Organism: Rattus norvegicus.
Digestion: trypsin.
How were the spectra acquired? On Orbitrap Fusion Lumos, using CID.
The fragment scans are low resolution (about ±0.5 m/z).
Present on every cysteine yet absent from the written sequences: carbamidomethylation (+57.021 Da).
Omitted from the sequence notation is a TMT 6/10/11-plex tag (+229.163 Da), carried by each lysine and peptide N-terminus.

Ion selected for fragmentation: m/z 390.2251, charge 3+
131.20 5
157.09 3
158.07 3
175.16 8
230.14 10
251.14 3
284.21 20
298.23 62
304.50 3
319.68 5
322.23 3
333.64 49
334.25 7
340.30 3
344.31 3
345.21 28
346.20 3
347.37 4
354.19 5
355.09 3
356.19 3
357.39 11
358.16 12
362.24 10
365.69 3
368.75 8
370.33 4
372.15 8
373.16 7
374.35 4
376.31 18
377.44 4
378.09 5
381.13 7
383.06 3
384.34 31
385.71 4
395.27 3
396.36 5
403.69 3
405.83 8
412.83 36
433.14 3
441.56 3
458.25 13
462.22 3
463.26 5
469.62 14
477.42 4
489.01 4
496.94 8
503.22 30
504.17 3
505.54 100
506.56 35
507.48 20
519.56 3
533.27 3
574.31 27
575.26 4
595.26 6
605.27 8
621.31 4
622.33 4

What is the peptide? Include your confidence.
#1 DLHALGSAR	0.99

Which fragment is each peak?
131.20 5 ?
157.09 3 ?
158.07 3 ?
175.16 8 y_1
230.14 10 ?
251.14 3 ?
284.21 20 ?
298.23 62 b_3^2
304.50 3 ?
319.68 5 ?
322.23 3 ?
333.64 49 b_4^2
334.25 7 ?
340.30 3 ?
344.31 3 ?
345.21 28 b_1
346.20 3 ?
347.37 4 ?
354.19 5 ?
355.09 3 ?
356.19 3 y_7^2
357.39 11 ?
358.16 12 ?
362.24 10 ?
365.69 3 ?
368.75 8 ?
370.33 4 ?
372.15 8 y_4-H2O
373.16 7 ?
374.35 4 ?
376.31 18 ?
377.44 4 ?
378.09 5 ?
381.13 7 ?
383.06 3 ?
384.34 31 precursor-H2O^3
385.71 4 ?
395.27 3 ?
396.36 5 ?
403.69 3 ?
405.83 8 ?
412.83 36 y_8^2
433.14 3 ?
441.56 3 ?
458.25 13 b_2
462.22 3 ?
463.26 5 ?
469.62 14 ?
477.42 4 ?
489.01 4 ?
496.94 8 ?
503.22 30 y_5
504.17 3 y_5 13C
505.54 100 ?
506.56 35 ?
507.48 20 ?
519.56 3 ?
533.27 3 ?
574.31 27 y_6
575.26 4 y_6 13C
595.26 6 b_3
605.27 8 ?
621.31 4 ?
622.33 4 ?

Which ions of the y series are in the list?
y1, y5, y6, y7 and y8.

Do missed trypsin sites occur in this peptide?
No, none.

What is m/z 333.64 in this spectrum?
The peak at m/z 333.64 comes from b_4^2, that is, the first 4 residues (DLHA), charge 2+.